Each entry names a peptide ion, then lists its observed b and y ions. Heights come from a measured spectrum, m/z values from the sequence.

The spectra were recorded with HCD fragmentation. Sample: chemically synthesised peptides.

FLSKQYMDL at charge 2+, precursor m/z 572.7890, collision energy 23
```text
mass=132.102;height=42 [y1]
mass=247.129;height=54 [y2]
mass=261.160;height=41 [b2]
mass=348.192;height=4 [b3]
mass=378.169;height=8 [y3]
mass=384.208;height=3 [b6^2]
mass=449.728;height=3 [b7^2]
mass=499.255;height=4 [y8^2]
mass=507.242;height=40 [b8^2]
mass=604.345;height=5 [b5]
mass=767.409;height=18 [b6]
mass=797.386;height=5 [y6]
mass=884.418;height=100 [y7]
mass=898.449;height=46 [b7]
mass=997.502;height=9 [y8]
mass=1013.476;height=65 [b8]
```

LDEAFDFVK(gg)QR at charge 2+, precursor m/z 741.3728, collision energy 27
```text
mass=175.119;height=12 [y1]
mass=229.118;height=43 [b2]
mass=303.178;height=21 [y2]
mass=358.161;height=38 [b3]
mass=396.230;height=2 [y5^2]
mass=429.198;height=33 [b4]
mass=453.743;height=2 [y6^2]
mass=527.277;height=9 [y7^2]
mass=545.315;height=60 [y3]
mass=562.796;height=6 [y8^2]
mass=576.266;height=9 [b5]
mass=627.317;height=13 [y9^2]
mass=644.384;height=41 [y4]
mass=684.831;height=14 [y10^2]
mass=691.293;height=12 [b6]
mass=791.452;height=53 [y5]
mass=838.362;height=6 [b7]
mass=906.479;height=100 [y6]
mass=937.430;height=6 [b8]
mass=1053.548;height=88 [y7]
mass=1124.585;height=36 [y8]
mass=1179.568;height=3 [b9]
mass=1253.627;height=12 [y9]
mass=1307.627;height=1 [b10]
mass=1368.654;height=6 [y10]
```

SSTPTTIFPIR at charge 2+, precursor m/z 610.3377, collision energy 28
```text
mass=175.071;height=2 [b2]
mass=175.119;height=4 [y1]
mass=276.119;height=2 [b3]
mass=385.256;height=17 [y3]
mass=472.782;height=100 [y8^2]
mass=523.306;height=24 [y9^2]
mass=532.324;height=39 [y4]
mass=645.408;height=18 [y5]
mass=746.456;height=30 [y6]
mass=847.504;height=16 [y7]
mass=944.556;height=62 [y8]
mass=1045.604;height=4 [y9]
```

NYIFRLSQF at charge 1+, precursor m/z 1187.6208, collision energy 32
```text
mass=278.114;height=87 [b2]
mass=391.198;height=100 [b3]
mass=538.266;height=9 [b4]
mass=650.362;height=13 [y5]
mass=694.367;height=44 [b5]
mass=797.430;height=13 [y6]
mass=807.451;height=12 [b6]
mass=894.483;height=12 [b7]
mass=1022.542;height=39 [b8]
```

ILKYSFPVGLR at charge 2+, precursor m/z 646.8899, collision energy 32
```text
mass=175.119;height=6 [y1]
mass=227.175;height=9 [b2]
mass=345.224;height=3 [y3]
mass=355.270;height=4 [b3]
mass=444.293;height=1 [y4]
mass=518.334;height=13 [b4]
mass=533.806;height=51 [y9^2]
mass=541.346;height=33 [y5]
mass=590.348;height=8 [y10^2]
mass=605.366;height=2 [b5]
mass=688.414;height=18 [y6]
mass=752.434;height=2 [b6]
mass=775.446;height=69 [y7]
mass=938.509;height=100 [y8]
mass=1066.604;height=31 [y9]
mass=1179.688;height=3 [y10]
```

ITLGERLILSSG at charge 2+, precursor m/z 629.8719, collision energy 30
```text
mass=163.071;height=75 [y2]
mass=215.139;height=82 [b2]
mass=250.103;height=52 [y3]
mass=328.223;height=10 [b3]
mass=363.187;height=13 [y4]
mass=392.240;height=15 [b7^2]
mass=448.782;height=13 [b8^2]
mass=505.324;height=6 [b9^2]
mass=670.388;height=10 [b6]
mass=745.457;height=6 [y7]
mass=783.472;height=32 [b7]
mass=874.499;height=8 [y8]
mass=896.556;height=99 [b8]
mass=931.521;height=76 [y9]
mass=1009.640;height=87 [b9]
mass=1044.605;height=100 [y10]
mass=1096.672;height=42 [b10]
mass=1145.652;height=34 [y11]
```

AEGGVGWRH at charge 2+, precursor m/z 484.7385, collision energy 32
```text
mass=201.087;height=33 [b2]
mass=258.108;height=5 [b3]
mass=315.130;height=7 [b4]
mass=327.677;height=4 [y5^2]
mass=356.188;height=9 [y6^2]
mass=384.699;height=27 [y7^2]
mass=449.220;height=16 [y8^2]
mass=498.257;height=4 [y3]
mass=555.279;height=40 [y4]
mass=654.347;height=11 [y5]
mass=711.369;height=13 [y6]
mass=768.390;height=100 [y7]
mass=897.433;height=5 [y8]
```